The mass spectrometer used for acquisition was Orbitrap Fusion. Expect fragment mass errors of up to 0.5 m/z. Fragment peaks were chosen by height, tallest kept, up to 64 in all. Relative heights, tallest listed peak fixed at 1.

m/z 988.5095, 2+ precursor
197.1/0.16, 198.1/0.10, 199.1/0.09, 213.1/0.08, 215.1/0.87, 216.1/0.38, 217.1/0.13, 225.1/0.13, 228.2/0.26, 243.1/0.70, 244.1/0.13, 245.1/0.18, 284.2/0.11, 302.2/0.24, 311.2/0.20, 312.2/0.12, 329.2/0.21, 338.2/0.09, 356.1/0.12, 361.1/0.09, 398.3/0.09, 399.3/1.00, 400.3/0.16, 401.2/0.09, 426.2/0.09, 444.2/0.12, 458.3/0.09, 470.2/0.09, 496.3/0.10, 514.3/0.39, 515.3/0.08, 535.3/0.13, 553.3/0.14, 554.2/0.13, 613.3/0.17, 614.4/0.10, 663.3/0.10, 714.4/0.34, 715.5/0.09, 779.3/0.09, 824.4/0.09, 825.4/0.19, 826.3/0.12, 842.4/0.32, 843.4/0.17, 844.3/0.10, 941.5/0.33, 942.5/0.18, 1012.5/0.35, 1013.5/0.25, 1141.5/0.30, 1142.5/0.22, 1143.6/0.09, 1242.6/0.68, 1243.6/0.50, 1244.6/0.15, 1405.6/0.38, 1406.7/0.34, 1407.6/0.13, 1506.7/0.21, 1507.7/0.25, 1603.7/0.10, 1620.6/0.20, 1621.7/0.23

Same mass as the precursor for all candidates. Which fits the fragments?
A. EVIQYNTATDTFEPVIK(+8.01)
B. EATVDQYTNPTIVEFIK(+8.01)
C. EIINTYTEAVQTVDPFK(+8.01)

Chosen: C (EIINTYTEAVQTVDPFK(+8.01)). Per candidate, the matched b and y ions number 2 for A, 3 for B and 16 for C.

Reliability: firm
Annotation: 215.1 -> a2; 225.1 -> b2-H2O; 243.1 -> b2; 284.2 -> y2-H2O; 302.2 -> y2; 338.2 -> b3-H2O; 356.1 -> b3; 399.3 -> y3; 400.3 -> y3 iso1; 470.2 -> b4; 496.3 -> y4-H2O; 514.3 -> y4; 515.3 -> y4 iso1; 553.3 -> b5-H2O; 613.3 -> y5; 714.4 -> y6; 715.5 -> y6 iso1; 824.4 -> y7-H2O; 825.4 -> y7-NH3; 826.3 -> y7-NH3 iso1; 842.4 -> y7; 843.4 -> y7 iso1; 941.5 -> y8; 942.5 -> y8 iso1; 1012.5 -> y9; 1013.5 -> y9 iso1; 1141.5 -> y10; 1142.5 -> y10 iso1; 1242.6 -> y11; 1243.6 -> y11 iso1; 1405.6 -> y12; 1406.7 -> y12 iso1; 1506.7 -> y13; 1507.7 -> y13 iso1; 1603.7 -> y14-NH3; 1620.6 -> y14; 1621.7 -> y14 iso1